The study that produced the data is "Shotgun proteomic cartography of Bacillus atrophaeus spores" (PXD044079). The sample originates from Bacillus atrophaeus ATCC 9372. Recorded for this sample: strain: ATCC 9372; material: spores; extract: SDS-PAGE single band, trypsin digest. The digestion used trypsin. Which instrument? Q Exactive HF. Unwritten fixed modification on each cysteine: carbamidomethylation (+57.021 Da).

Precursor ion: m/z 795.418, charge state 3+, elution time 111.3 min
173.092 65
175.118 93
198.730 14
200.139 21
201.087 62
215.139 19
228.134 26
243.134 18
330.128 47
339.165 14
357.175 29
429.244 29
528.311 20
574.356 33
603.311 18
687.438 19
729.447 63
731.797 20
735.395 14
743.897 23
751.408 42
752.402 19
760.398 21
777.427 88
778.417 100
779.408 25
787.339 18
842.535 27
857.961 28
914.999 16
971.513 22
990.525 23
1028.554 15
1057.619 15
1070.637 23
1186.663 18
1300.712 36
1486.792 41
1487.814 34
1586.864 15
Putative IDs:
- AEELNIEVWNEEQLLGELKK 0.99
Modified residues: none; Elemental formula: C106H170N26O36; Theoretical neutral mass: 2383.2271 Da; Explained intensity: 37%; Backbone bonds with an ion: 10 of 19; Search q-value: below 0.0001; Organism: Bacillus atrophaeus; Measured neutral mass: 2383.232 Da; Order taken from the database: A1-E2, N5-I6, E7-V8, E12-L14, G16-K20
Fragment annotation:
173.092  a2
201.087  b2
330.128  b3
339.165  ELN-H2O internal
357.175  ELN internal
574.356  y5
687.438  y6
735.395  y12-NH3²⁺
743.897  y12²⁺
857.961  y14²⁺
971.513  y16²⁺
1057.619  y9
1186.663  y10
1300.712  y11
1486.792  y12